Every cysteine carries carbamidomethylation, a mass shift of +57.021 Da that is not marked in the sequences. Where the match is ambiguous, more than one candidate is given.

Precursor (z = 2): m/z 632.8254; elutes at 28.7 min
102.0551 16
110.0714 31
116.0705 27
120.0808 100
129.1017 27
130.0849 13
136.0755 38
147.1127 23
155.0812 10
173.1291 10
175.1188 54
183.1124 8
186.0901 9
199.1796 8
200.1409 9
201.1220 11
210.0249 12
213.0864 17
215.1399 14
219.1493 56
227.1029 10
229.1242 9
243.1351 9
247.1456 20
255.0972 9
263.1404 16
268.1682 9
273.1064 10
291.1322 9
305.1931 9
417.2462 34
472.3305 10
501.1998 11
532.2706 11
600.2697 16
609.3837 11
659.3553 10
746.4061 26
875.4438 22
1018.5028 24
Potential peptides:
#1 VFE(+14.02)ELTDIER (very likely)
Modifications: methylation on E3; Bonds covered: 6 of 9; Residues whose order the peaks leave open: V1-F2, L5-T6, I8-E9
Assigned peaks:
| m/z | ion |
|---|---|
| 175.1188 | y1 |
| 417.2462 | y3 |
| 532.2706 | y4 |
| 746.4061 | y6 |
| 875.4438 | y7 |
| 1018.5028 | y8 |
| 247.1456 | b2 |
| 219.1493 | a2 |
| 215.1399 | internal LT |
| 243.1351 | internal EL |
| 255.0972 | internal E(+14.02)E-H2O |
| 263.1404 | internal FE(+14.02)-CO |
| 273.1064 | internal E(+14.02)E |
| 291.1322 | internal FE(+14.02) |
| 102.0551 | Imm-E |
| 120.0808 | Imm-F |

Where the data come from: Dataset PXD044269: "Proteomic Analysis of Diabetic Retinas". The sample comes from Mus musculus. The proteins had been digested by trypsin. MS2 spectra: HCD, acquired on LTQ Orbitrap Velos.